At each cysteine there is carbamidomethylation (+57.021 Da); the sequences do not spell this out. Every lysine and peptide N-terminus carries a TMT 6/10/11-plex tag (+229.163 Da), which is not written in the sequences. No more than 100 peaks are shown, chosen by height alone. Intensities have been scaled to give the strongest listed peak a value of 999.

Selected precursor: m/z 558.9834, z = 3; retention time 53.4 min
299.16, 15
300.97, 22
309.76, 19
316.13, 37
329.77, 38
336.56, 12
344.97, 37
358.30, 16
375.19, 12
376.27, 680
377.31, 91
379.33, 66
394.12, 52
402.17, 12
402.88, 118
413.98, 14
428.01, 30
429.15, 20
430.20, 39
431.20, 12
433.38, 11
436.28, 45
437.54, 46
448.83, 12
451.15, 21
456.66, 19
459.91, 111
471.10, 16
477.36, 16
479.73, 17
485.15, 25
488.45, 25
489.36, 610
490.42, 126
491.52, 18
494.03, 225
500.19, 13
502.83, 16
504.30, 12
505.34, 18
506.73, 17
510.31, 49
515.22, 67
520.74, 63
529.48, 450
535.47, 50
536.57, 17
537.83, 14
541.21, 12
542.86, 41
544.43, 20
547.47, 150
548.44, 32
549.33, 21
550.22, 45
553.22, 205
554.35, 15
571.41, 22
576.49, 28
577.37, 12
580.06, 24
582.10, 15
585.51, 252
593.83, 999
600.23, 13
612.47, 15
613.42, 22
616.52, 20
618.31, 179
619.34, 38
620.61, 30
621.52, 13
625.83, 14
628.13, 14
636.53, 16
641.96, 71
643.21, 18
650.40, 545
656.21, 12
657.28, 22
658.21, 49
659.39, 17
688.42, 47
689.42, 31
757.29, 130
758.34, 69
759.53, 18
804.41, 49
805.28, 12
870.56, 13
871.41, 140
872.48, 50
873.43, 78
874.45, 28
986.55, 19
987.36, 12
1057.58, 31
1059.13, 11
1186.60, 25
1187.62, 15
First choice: QWNVNWEIK (prob. 0.99)
Mods: only the fixed ones; Chemical formula: C73[13C]8H121N17[15N]2O19; Calculated monoisotopic mass: 1673.9295 Da; Matched intensity: 67%; Bonds covered: 6 of 8; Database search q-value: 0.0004; Precursor neutral mass: 1673.928 Da
Interpreted peaks: 593.83 -> b7 2+, 376.27 -> y1, 489.36 -> y2, 650.40 -> b8 2+, 529.48 -> b6 2+, 553.22 -> parent-H2O 3+, 618.31 -> y3, 871.41 -> b5, 757.29 -> b4, 490.42 -> y2 M+1, 402.88 -> y4 2+, 459.91 -> y5 2+, 377.31 -> y1 M+1, 758.34 -> b4 M+1, 379.33 -> b4 2+, 872.48 -> b5 M+1, 658.21 -> b3, 804.41 -> y4, 436.28 -> b5 2+, 619.34 -> y3 M+1, 1057.58 -> b6, 1186.60 -> b7, 659.39 -> b3 M+1, 1187.62 -> b7 M+1, 805.28 -> y4 M+1

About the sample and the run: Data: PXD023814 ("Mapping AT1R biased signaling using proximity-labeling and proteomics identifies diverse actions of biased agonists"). Sample species: Homo sapiens. Recorded for this sample: material: cells (streptavidin-enriched proximity-labeled proteins); genotype: doxycycline-inducible AT1R-APEX overexpression; extract: biotin-streptavidin enrichment; method: TMT multiplexed labeling, Orbitrap. Digest: trypsin. Fragmentation mode: CID. The fragment scans are low resolution (about ±0.5 m/z).